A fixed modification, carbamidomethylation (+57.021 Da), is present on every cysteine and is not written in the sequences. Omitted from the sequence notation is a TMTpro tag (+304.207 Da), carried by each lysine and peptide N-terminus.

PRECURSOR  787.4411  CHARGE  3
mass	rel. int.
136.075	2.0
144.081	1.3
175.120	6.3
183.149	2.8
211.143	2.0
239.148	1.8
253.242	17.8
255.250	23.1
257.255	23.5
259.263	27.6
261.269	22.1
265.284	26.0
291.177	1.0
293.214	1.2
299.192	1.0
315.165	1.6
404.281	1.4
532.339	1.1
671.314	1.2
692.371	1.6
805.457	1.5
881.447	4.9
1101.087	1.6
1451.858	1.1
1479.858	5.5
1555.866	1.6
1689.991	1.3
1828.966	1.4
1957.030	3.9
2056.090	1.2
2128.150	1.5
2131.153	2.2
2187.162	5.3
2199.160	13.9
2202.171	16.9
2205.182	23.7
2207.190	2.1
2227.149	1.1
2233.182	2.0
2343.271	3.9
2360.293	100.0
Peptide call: VQCIQNKPLYFADR (fairly high)
Modified residues: only the fixed ones | Chemical formula: C94[13C]14H172N24[15N]4O28S | Monoisotopic mass: 2359.2968 Da | Precursor error: +2.0 ppm | Explained intensity: 37% | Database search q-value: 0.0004 | Termini: one end was not made by the enzyme
Annotated peaks: 136.08 is imm(Y), 175.12 is y1, 404.28 is b1, 532.34 is b2, 671.31 is y5, 692.37 is b3, 805.46 is b4, 881.45 is y7, 1451.86 is a7, 1479.86 is b7, 1555.87 is y10, 1689.99 is b9, 1828.97 is y12, 1957.03 is y13, 2360.29 is p

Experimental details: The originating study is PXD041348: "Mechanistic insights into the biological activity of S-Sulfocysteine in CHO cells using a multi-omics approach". The material is from Cricetulus griseus. Recorded for this sample: run type: fraction series; strain: CHO-K1 GS; material: cells; extract: tryptic peptides, high pH reversed-phase fraction; fraction: fraction 4. Digestion enzyme: trypsin. Run on timsTOF Pro.